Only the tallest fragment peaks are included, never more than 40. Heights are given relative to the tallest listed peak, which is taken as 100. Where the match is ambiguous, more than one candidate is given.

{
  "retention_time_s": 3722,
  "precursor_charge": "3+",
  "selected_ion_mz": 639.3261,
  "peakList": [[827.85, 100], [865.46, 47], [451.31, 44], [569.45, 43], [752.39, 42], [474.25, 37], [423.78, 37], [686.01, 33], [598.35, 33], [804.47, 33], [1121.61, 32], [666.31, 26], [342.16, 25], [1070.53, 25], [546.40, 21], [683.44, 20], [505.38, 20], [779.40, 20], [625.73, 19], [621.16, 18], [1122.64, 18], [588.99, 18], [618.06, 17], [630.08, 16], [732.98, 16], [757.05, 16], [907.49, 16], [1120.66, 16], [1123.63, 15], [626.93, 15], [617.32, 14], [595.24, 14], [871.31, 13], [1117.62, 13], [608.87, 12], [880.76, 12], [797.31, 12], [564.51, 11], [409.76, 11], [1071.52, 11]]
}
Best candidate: (+304.21)-IQHYYQLFDNDR
ID confidence: confident, 99%
Alternative assignments: none found
Monoisotopic mass: 1914.9549 Da
Precursor error: +0.8 ppm
Matched intensity: 36%
Backbone bonds with an ion: 8 of 11
Protein: Nuclear transport factor 2 (NUTF2, P61970)
Protein positions: 15-26
Specificity: one end was not made by the enzyme
Stretches of unproven order: I1-Q2, F8-D9, N10-D11
Fragment ions:
ion	m/z
y5	666.31
y6	779.40
y7	907.49
y8	1070.53
y10(2+)	686.01
b2	546.40
b3	683.44
b3(2+)	342.16
b4(2+)	423.78
b5(2+)	505.38
b6(2+)	569.45
b7(2+)	625.73
b9(2+)	757.05
b11(2+)	871.31
y8 iso1	1071.52

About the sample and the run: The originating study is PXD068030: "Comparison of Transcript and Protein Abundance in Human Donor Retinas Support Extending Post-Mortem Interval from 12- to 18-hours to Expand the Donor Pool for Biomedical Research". The sample analysed here came from Homo sapiens. Sample details: material: retina (macular punch inferior to fovea); mixed in multiplex: post-mortem interval 12 h and 18 h, 7 donors; fraction: high pH fraction 29% acetonitrile. Digestion protease: trypsin. The instrument in this experiment was Orbitrap Eclipse; ions were fragmented by CID. Fragment masses are of low resolution, good to about 0.5 m/z.